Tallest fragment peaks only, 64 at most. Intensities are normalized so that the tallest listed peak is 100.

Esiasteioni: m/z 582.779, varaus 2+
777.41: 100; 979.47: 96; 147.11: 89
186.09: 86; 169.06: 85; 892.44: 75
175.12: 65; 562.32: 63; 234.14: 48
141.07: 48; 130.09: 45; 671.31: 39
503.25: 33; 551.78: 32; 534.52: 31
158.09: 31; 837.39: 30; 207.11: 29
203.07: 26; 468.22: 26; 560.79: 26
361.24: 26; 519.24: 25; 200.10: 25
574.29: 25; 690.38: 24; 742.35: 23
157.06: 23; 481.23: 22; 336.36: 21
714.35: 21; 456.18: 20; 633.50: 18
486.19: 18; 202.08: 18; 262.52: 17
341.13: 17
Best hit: ANSDSQSNTIK
Reliability: firm
Not ruled out: nothing close
Modified residues: none
Molecular formula: C45H77N15O21
Matched intensity: 54%
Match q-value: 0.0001
Protein: Zinc finger protein 719 (Zfp719, Q8BIV1)
Position in protein: 189-199
Residues the ladder does not order: A1-N2, S7-N8, T9-I10
Peak identities:
147.11  y1
361.24  y3
562.32  y5
690.38  y6
777.41  y7
892.44  y8
979.47  y9
186.09  b2
130.09  y1-17
481.23  y9-18^2+
169.06  b2-17
158.09  a2
202.08  int NS
203.07  int SD

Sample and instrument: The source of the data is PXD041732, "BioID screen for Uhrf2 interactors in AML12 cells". Source species: Mus musculus. Sample conditions: strain: AML12; material: hepatocyte cell line cells; genotype: doxycycline-inducible Uhrf2-BioID; treatment: doxycycline + MG-132; dose: doxycycline 10 ug/ml, MG-132 5 uM; medium: DMEM, 10% FBS, 1% penicillin/streptomycin, 50 uM biotin; extract: streptavidin pull-down of biotinylated proteins. Proteins were digested with trypsin. For these measurements the instrument was Q Exactive HF.